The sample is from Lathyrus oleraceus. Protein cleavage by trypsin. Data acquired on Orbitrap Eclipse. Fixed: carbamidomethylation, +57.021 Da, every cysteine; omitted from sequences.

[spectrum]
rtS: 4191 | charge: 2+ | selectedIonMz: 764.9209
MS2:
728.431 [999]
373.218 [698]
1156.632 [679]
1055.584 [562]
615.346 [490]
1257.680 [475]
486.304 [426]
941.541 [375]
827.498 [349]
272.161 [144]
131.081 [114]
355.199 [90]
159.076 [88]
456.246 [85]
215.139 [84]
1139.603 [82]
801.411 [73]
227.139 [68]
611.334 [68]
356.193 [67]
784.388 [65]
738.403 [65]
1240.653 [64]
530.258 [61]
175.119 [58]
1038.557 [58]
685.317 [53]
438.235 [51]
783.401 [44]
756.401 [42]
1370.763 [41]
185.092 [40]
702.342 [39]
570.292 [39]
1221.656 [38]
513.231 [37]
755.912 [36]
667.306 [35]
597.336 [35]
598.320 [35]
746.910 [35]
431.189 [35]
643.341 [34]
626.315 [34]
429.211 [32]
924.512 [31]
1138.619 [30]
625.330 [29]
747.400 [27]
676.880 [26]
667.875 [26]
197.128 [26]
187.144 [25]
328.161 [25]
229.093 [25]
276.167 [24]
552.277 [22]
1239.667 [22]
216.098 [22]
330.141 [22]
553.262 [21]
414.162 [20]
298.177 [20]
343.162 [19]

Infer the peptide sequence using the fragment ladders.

The precursor ion at m/z 764.9209 carries charge 2+, so its neutral mass is 1527.827 Da.

y ladder as read from the C-terminus, with water plus a proton (19.018) as the base:
y1 175.119: +156.101 = R
y2 276.167: +101.048 = T
y3 373.218: +97.051 = P
y4 486.304: +113.086 = L/I
y5 615.346: +129.042 = E
y6 728.431: +113.085 = L/I
y7 827.498: +99.067 = V
y8 941.541: +114.043 = N
y9 1055.584: +114.043 = N
y11 1257.680: +202.096 = perhaps A + M, or T + T (order unknown)
y12 1370.763: +113.083 = L/I
From: last y ion; to: whole peptide (MH+); difference: 158.07 = perhaps A + S, or G + T (order unknown)

Take a proton (1.007) as the start and read the b series from the N-terminus:
b2 159.076: +158.069 = perhaps A + S, or G + T (order unknown)
b3 272.161: +113.085 = L/I
b ion 702.342: +430.181 = a stretch of undetermined residues
b ion 801.411: +99.069 = V
b ion 1156.632: +355.221 = a stretch of undetermined residues
Last b -> MH+ - H2O (whole peptide): 354.19 = a stretch of undetermined residues

Putting the steps together: <gap 158.069>L<gap 202.096>NNVLELPTR. This is not a full sequence. Any L could be I.

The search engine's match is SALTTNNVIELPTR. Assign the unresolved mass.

- SA: calculated 158.069, observed 158.069
- TT: calculated 202.095, observed 202.096
Whole peptide: calculated 1527.826 Da, measured 1527.827.

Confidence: firm, 99%
Matched peaks: 131.081 (a2) | 159.076 (b2) | 175.119 (y1) | 187.144 (int LT-CO) | 197.128 (int LT-H2O) | 215.139 (int LT) | 216.098 (int TN) | 229.093 (int NN) | 272.161 (b3) | 276.167 (y2) | 328.161 (int NNV) | 330.141 (int TNN) | 355.199 (b4-H2O) | 356.193 (y3-NH3) | 373.218 (y3) | 429.211 (int TNNV) | 431.189 (int TTNN) | 456.246 (b5-H2O) | 486.304 (y4) | 570.292 (b6-H2O) | 597.336 (y5-H2O) | 598.320 (y5-NH3) | 615.346 (y5) | 676.880 (y12-H2O++) | 685.317 (b7-NH3) | 702.342 (b7) | 728.431 (y6) | 755.912 (precursor-H2O++) | 756.401 (precursor-NH3++) | 783.401 (b8-H2O) | 784.388 (b8-NH3) | 801.411 (b8) | 827.498 (y7) | 924.512 (y8-NH3) | 941.541 (y8) | 1038.557 (y9-NH3) | 1055.584 (y9) | 1138.619 (b11-H2O) | 1139.603 (b11-NH3) | 1156.632 (b11) | 1239.667 (y11-H2O) | 1240.653 (y11-NH3) | 1257.680 (y11) | 1370.763 (y12)